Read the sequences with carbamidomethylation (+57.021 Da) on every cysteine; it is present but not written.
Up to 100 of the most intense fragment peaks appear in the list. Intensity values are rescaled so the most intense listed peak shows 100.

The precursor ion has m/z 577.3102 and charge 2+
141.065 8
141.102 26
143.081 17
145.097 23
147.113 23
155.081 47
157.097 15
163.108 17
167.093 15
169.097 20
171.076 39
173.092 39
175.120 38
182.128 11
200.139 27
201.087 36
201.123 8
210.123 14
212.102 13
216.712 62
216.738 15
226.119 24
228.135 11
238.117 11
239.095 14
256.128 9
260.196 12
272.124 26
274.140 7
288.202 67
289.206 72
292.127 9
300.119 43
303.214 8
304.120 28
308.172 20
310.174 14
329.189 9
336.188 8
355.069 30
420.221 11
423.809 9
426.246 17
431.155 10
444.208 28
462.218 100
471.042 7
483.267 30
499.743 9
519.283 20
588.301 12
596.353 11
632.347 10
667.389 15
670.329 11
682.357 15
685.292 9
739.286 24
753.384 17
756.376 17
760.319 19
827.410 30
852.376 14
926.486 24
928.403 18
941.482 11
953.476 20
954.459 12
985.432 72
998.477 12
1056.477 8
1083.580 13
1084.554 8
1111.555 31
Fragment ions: 175.120: y1 | 200.139: a2 | 210.123: b2-H2O | 228.135: b2 | 310.174: b3-NH3 | 329.189: y3 | 426.246: y4 | 483.267: y5 | 596.353: y6 | 667.389: y7 | 827.410: y8 | 926.486: y9
Candidate: QVVCALGPPGR - high
PTMs: only the fixed ones
Error: -1.3 ppm
Cleavages seen: 8 of 10
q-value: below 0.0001
From protein: Papilin (PAPLN, A0AAA9RVQ1)
Position in protein: 550-560
Organism: Bos taurus
Observed mass: 1152.606 Da

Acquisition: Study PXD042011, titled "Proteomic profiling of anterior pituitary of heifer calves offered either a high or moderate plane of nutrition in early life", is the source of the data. The sample comes from Bos taurus. The proteins underwent trypsin digestion. Instrument: Q Exactive HF, HCD.